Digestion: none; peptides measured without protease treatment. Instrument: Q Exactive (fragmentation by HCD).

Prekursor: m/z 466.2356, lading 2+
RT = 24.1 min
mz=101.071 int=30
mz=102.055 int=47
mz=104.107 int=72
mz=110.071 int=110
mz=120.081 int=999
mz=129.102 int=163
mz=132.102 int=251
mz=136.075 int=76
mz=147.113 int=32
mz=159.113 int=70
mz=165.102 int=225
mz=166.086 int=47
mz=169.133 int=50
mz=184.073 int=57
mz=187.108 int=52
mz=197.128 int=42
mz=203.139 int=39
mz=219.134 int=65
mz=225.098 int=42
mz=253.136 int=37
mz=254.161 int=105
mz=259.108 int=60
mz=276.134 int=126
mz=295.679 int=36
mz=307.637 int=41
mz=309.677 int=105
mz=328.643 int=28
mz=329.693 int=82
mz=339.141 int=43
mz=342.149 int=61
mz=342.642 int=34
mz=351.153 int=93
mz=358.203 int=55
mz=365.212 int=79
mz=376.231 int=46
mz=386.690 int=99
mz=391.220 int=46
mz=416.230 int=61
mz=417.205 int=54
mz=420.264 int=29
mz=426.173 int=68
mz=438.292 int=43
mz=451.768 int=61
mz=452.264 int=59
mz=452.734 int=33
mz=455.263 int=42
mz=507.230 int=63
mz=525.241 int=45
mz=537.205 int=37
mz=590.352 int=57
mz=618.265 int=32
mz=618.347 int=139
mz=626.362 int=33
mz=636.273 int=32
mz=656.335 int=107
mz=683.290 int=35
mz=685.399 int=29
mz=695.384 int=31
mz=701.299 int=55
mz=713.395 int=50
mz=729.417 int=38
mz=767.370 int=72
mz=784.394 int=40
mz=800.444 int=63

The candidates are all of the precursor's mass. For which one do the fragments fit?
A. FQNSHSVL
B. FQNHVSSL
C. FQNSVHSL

A, sequence FQNSHSVL. How many b and y ions match? 8 for A, 5 for B and 6 for C.

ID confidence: secure
Ions assigned: 101.071 is imm(Q); 110.071 is imm(H); 120.081 is imm(F); 132.102 is y1; 159.113 is SV-CO internal; 187.108 is SV internal; 225.098 is SH internal; 259.108 is b2-NH3; 276.134 is b2; 307.637 is b5(2+); 339.141 is NSH internal; 342.149 is b6-H2O(2+); 342.642 is b6-NH3(2+); 351.153 is b6(2+); 426.173 is NSHS internal; 455.263 is y4; 656.335 is y6; 683.290 is b6-H2O; 701.299 is b6; 767.370 is y7-NH3; 784.394 is y7